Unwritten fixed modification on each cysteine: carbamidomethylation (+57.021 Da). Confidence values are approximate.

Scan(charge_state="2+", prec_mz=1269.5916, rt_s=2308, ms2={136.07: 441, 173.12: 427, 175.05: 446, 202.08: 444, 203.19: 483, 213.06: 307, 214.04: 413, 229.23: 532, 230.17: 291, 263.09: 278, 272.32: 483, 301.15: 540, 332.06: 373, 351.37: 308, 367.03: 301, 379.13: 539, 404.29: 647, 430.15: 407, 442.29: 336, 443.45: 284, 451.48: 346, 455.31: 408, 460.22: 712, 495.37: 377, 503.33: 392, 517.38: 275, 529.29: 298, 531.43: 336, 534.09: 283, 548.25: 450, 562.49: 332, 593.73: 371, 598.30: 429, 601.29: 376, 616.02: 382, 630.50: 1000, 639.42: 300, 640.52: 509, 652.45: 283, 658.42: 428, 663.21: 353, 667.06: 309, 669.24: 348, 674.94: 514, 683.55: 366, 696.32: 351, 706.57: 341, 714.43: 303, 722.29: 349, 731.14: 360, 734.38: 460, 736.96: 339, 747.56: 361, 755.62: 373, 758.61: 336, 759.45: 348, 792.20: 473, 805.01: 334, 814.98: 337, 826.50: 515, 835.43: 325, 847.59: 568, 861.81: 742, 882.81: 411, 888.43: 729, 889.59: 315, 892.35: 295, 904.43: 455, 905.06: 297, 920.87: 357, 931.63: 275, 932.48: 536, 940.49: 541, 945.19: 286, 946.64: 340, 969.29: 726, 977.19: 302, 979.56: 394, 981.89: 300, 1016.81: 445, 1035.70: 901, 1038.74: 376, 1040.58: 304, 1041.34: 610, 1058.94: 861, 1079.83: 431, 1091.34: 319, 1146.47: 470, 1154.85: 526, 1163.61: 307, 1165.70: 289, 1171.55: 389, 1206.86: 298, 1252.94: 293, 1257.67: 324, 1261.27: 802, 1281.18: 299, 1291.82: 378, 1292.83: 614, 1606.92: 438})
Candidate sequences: {"MVNDAEANSEADQKFEELIQTR": "very strong"}
Mods: none
Chemical formula: C105H168N30O41S
Calculated mass: 2537.1704 Da
Share of listed intensity explained: 23%
Bond coverage: 14 of 21
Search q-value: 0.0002
Protein: Chaperone protein DnaK (dnaK, O32464)
Protein positions: 515-536
Order taken from the database: M1-V2, N3-D4, E6-N8, E10-D12, Q20-T21
Annotation:
175.05 → y1
404.29 → y3
517.38 → y4
630.50 → y5
759.45 → y6
888.43 → y7
1035.70 → y8
1163.61 → y9
1291.82 → y10
1606.92 → y13
847.59 → y14²⁺
1154.85 → y20²⁺
460.22 → b4
531.43 → b5
932.48 → b9
442.29 → b4-H2O
203.19 → a2
904.43 → y15²⁺ or a9
889.59 → y7 iso1

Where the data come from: Origin (species): Buchnera aphidicola str. APS (Acyrthosiphon pisum). Experimental condition: strain: APS (symbiont of Acyrthosiphon pisum); material: Buchnera cells isolated from pea aphids; host: Acyrthosiphon pisum line LSR1, 4th instar. Enzyme used for proteolysis: trypsin. Acquisition was done on Orbitrap Fusion. Fragment masses are of low resolution, good to about 0.5 m/z.